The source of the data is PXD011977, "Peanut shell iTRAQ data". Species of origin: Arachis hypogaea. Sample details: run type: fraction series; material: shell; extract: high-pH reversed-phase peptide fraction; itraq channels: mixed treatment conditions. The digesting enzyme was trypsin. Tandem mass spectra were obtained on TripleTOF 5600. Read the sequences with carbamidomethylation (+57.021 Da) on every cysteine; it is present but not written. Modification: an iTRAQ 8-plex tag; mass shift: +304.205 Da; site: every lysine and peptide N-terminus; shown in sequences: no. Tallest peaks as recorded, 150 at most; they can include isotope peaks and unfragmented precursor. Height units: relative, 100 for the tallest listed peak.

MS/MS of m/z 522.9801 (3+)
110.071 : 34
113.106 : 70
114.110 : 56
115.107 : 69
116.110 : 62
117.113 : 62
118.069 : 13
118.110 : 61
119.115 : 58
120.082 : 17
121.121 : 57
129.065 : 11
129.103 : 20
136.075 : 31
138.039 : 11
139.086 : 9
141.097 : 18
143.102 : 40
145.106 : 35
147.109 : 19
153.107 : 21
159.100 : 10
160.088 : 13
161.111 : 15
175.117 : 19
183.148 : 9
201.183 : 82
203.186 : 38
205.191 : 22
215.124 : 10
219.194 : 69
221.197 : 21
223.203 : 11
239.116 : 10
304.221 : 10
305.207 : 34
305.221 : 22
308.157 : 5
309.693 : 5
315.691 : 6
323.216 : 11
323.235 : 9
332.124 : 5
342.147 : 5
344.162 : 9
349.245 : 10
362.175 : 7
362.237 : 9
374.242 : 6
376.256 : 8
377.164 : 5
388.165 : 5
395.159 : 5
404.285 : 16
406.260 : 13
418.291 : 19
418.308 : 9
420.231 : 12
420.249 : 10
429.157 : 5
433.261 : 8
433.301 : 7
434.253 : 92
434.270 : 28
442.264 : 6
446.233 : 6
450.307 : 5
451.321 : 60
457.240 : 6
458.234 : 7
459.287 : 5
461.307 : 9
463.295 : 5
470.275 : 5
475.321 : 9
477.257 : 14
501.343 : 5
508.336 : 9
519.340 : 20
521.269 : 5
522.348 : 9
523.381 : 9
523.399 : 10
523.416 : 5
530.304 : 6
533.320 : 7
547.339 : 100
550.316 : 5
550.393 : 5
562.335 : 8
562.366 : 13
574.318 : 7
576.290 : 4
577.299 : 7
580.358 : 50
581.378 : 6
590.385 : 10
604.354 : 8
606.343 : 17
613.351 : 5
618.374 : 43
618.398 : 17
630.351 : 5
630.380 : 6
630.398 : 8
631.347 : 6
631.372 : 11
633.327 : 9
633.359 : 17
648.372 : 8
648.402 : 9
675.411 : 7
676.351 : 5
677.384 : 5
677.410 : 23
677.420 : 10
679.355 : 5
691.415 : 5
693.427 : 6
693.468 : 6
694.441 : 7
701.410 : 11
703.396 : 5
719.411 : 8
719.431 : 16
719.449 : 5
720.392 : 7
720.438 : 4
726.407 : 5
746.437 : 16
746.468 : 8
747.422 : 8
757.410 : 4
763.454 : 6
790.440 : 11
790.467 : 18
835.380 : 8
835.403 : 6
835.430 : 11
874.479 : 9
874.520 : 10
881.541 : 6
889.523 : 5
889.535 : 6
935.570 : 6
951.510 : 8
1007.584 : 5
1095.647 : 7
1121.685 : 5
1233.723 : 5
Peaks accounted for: [(547.339, "b2"), (434.253, "b1"), (113.106, "tag reporter"), (115.107, "tag reporter"), (117.113, "tag reporter"), (116.110, "tag reporter"), (118.110, "tag reporter"), (451.321, "y1"), (119.115, "tag reporter"), (121.121, "tag reporter"), (114.110, "tag reporter"), (580.358, "y2"), (618.374, "b3"), (519.340, "a2"), (746.437, "b4"), (406.260, "a1"), (590.385, "a3"), (874.479, "b5")]
Match: ELAQQIEK
P(correct): 0.99
PTMs: only the fixed ones
Calculated monoisotopic mass: 1565.9238 Da
Intensity explained: 38%
Bonds covered: 7 of 7
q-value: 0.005